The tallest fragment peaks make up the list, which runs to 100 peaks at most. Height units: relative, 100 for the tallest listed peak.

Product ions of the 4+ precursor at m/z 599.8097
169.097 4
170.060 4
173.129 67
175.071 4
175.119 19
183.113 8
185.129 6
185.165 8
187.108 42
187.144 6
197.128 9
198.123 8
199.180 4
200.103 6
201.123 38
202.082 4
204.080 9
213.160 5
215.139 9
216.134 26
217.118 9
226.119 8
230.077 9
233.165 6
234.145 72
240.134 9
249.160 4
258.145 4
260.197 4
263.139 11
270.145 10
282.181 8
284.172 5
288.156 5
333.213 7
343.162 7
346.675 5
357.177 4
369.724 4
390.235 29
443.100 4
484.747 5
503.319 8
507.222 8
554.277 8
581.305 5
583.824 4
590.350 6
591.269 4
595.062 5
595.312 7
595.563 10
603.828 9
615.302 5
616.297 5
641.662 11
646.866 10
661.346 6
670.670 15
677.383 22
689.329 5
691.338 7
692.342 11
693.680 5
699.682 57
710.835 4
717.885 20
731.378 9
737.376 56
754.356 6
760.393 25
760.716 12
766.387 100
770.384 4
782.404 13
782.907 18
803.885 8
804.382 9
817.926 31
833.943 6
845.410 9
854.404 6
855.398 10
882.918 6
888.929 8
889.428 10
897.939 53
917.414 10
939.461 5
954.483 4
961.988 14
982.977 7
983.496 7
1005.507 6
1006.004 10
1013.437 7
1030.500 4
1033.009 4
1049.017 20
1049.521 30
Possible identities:
- VSLSSKC(+57.02)AEIDREMISSLGVSK, probability 0.99
Share of listed intensity explained: 69%
Backbone bonds with an ion: 18 of 21
Source protein: DNA repair protein RAD50 (RAD50, Q92878)
Protein positions: 127-148
Organism: Homo sapiens
Order not fixed by the main ion series: R12-M14, S21-K22
Annotation: 169.097 b2-18, 173.129 internal-SL-28, 175.071 internal-SS, 183.113 internal-SL-18, 187.108 b2, 201.123 internal-SL, 216.134 y2-18, 217.118 y2-17, 234.145 y2, 240.134 internal-SLG-18, 258.145 internal-SLG, 270.145 internal-SLS-18, 282.181 b3-18, 288.156 internal-SLS, 333.213 y3, 390.235 y4, 503.319 y5, 590.350 y6, 595.312 p-18^4, 595.563 p-18^4+i, 603.828 y11^2, 641.662 y17^3, 661.346 y12^2, 670.670 y18^3, 677.383 y7, 699.682 y19^3, 717.885 y13^2, 737.376 y20^3, 766.387 y21^3, 782.404 y14^2, 782.907 y14^2+i, 803.885 b14^2, 804.382 b14^2+i, 817.926 y15^2, 888.929 y16-18^2, 889.428 y16-17^2, 897.939 y16^2, 961.988 y17^2, 1005.507 y18^2, 1006.004 y18^2+i, 1049.017 y19^2, 1049.521 y19^2+i

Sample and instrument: Material from Homo sapiens was analysed. Sample conditions: material: purified recombinant MRN complex with ATM and DNA; strain: Expi293F (expression host); treatment: BS3 crosslinking with 80 bp dsDNA, ATP and ATM; extract: in-gel trypsin digest. The digest was prepared with trypsin. The instrument was Orbitrap Exploris 480. The software merged each recognised isotope cluster into one peak at charge 1.